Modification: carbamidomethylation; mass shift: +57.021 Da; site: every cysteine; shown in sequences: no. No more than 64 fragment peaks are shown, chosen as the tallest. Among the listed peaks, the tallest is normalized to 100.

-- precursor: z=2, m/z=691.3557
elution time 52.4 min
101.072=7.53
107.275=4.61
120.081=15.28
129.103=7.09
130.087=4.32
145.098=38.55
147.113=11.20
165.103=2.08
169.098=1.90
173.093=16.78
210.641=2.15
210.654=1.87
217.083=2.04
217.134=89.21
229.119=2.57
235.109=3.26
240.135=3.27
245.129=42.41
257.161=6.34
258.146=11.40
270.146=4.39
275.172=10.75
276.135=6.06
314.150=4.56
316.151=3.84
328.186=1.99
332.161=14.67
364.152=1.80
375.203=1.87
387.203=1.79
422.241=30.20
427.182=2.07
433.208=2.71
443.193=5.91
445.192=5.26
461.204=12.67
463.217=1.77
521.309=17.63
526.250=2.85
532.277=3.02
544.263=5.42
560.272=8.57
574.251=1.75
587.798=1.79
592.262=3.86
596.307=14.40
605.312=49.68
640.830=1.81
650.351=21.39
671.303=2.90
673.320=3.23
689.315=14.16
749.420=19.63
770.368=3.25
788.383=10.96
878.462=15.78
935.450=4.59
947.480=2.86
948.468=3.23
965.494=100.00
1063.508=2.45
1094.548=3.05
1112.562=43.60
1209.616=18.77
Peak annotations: y1+ (147.113), y2+ (275.172), y3+ (422.241), y4+ (521.309), y5+ (650.351), y6+ (749.420), y7+ (878.462), y8+ (965.494), y9+ (1112.562), y10+ (1209.616), y10++ (605.312), y11++ (640.830), b2+ (173.093), b3+ (270.146), y1-H2O+ (129.103), y1-NH3+ (130.087), y2-H2O+ (257.161), y2-NH3+ (258.146), y8-H2O+ (947.480), y8-NH3+ (948.468), y9-H2O+ (1094.548), y10-H2O++ (596.307), a2+ (145.098), int. AP (169.098), int. SE (217.083), int. PF-CO (217.134), int. EV (229.119), int. FS (235.109), int. PF (245.129), int. FQ (276.135), int. PFS-H2O (314.150), int. SEV (316.151), int. VEV (328.186), int. PFS (332.161), int. FSE (364.152), int. VFQ (375.203), int. SEVE (445.192), int. PFSE (461.204), int. FSEV (463.217), int. PFSEV (560.272), int. PFSEVE (689.315), immonium Q (101.072), immonium F (120.081)
Rank 1: TAPFSEVEVFQK
Confidence in the match: 0.99
Calculated monoisotopic mass: 1380.6925 Da
Explained intensity: 91%
Protein match: Microtubule-associated protein futsch-like (LOC116298974, A0A6P8ICI1)
Protein positions: 82-93

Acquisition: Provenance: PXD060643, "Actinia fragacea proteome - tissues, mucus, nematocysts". Organism(s): Actinia fragacea. The proteins underwent trypsin digestion. Data were collected with HCD fragmentation on Q Exactive HF.